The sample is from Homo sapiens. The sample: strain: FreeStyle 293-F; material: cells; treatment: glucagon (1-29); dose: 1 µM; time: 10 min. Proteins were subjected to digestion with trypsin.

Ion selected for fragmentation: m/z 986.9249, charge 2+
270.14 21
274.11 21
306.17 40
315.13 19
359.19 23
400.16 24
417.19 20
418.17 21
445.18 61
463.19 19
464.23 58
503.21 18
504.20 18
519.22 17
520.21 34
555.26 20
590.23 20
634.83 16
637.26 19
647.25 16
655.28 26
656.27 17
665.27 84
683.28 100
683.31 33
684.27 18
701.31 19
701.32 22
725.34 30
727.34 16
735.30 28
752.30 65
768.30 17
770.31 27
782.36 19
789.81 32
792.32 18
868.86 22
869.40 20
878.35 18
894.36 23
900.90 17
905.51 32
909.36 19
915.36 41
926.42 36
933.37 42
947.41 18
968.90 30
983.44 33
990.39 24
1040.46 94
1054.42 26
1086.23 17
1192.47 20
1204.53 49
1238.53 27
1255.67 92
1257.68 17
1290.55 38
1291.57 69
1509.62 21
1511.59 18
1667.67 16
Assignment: GGGGSFGYSYGGGSGGGFSASSL, 99%
Modifications: none | Calculated mass: 1971.8235 Da | Precursor error: +6.0 ppm | Backbone bonds with an ion: 12 of 22 | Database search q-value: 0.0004 | Taxon: Homo sapiens | Peptide ends: one end was not made by the enzyme | Order taken from the database: G1-F6, G16-F18, S19-A20, S21-L23
Matched peaks:
270.14 21 ?
274.11 21 ?
306.17 40 y3+
315.13 19 ?
359.19 23 y4-H2O+
400.16 24 ?
417.19 20 ?
418.17 21 ?
445.18 61 b6-H2O+
463.19 19 b6+
464.23 58 y5+
503.21 18 ?
504.20 18 ?
519.22 17 ?
520.21 34 b7+
555.26 20 ?
590.23 20 ?
634.83 16 ?
637.26 19 ?
647.25 16 ?
655.28 26 a8+
656.27 17 ?
665.27 84 b8-H2O+
683.28 100 b8+
683.31 33 ?
684.27 18 ?
701.31 19 ?
701.32 22 ?
725.34 30 y8+
727.34 16 ?
735.30 28 ?
752.30 65 b9-H2O+
768.30 17 ?
770.31 27 b9+
782.36 19 y9+
789.81 32 ?
792.32 18 ?
868.86 22 ?
869.40 20 y10+
878.35 18 ?
894.36 23 ?
900.90 17 ?
905.51 32 ?
909.36 19 ?
915.36 41 b10-H2O+
926.42 36 y11+
933.37 42 b10+
947.41 18 ?
968.90 30 ?
983.44 33 y12+
990.39 24 b11+
1040.46 94 y13+
1054.42 26 ?
1086.23 17 ?
1192.47 20 ?
1204.53 49 ?
1238.53 27 ?
1255.67 92 ?
1257.68 17 ?
1290.55 38 y15+
1291.57 69 ?
1509.62 21 b18+
1511.59 18 ?
1667.67 16 b20+